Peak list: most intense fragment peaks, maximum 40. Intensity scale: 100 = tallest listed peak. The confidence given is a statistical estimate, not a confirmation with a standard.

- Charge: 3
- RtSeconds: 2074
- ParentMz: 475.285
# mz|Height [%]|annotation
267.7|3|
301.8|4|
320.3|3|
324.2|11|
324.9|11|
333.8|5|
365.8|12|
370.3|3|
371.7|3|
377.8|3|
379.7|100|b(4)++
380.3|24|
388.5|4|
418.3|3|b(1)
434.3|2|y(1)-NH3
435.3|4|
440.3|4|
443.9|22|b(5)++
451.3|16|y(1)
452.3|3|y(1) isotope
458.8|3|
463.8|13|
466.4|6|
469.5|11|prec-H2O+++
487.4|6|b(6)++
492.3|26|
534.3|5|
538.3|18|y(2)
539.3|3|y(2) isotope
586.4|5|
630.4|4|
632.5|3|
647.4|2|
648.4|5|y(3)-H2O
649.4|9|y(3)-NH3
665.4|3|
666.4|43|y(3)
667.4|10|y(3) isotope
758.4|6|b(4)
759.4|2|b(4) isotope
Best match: [+304.2071]-LQPDQSK[+304.2071] - 80%
Observed mass: 1422.833 Da

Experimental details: This sample is of Homo sapiens origin. The sample: strain: HEK293; material: streptavidin pulldown of cell lysate; extract: biotinylated proteins (BASU proximity labelling, streptavidin enrichment); mixed conditions: ZIKV sfRNA-BoxB or control RNA motif, Zika virus or mock infection. Protease: trypsin. Instrument: Q Exactive HF (fragmentation by CID). MS2 resolution: low (0.5 m/z tolerance).